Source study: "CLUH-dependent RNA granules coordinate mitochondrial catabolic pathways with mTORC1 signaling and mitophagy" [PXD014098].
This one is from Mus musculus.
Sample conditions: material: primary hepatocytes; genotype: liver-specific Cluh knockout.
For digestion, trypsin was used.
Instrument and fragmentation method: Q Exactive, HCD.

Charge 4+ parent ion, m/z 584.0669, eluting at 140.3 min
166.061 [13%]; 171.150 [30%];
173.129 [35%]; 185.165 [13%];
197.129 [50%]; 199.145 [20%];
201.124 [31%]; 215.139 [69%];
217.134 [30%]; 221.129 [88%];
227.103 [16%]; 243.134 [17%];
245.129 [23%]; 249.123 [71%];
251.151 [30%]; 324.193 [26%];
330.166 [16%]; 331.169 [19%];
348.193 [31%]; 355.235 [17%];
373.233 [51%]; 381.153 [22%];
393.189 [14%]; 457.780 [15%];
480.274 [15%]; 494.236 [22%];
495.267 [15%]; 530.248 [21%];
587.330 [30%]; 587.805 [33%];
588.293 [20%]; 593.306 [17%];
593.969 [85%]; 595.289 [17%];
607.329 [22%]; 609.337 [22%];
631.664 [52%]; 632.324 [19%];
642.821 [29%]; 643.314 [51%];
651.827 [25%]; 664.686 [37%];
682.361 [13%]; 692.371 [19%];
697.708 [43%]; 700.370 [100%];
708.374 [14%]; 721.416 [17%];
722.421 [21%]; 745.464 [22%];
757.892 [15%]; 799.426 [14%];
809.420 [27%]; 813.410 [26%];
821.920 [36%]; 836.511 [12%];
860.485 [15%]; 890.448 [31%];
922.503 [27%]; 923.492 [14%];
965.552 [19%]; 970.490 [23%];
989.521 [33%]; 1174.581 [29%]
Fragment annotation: 700.370: y12++; 593.969: y15+++; 215.139: a2; 631.664: y16+++; 373.233: y6++; 697.708: y18+++; 664.686: y17+++; 821.920: y14++; 989.521: y8; 890.448: y15++; 587.330: y10++; 813.410: y14-NH3++; 324.193: b3-H2O; 381.153: int(HQD); 494.236: int(IHQD); 745.464: y6; 243.134: b2; 330.166: int(SLE); 495.267: y8++; 860.485: y7; 757.892: y13++
Proposed peptides:
#1 EIVVIHQDPEALEDIRSLEK	high
PTMs: none
Formula: C102H169N27O35
Backbone bonds with an ion: 11 of 19
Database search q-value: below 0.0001
Protein: Isoleucine--tRNA ligase, cytoplasmic (Iars1, Q8BU30)
Protein positions: 849-868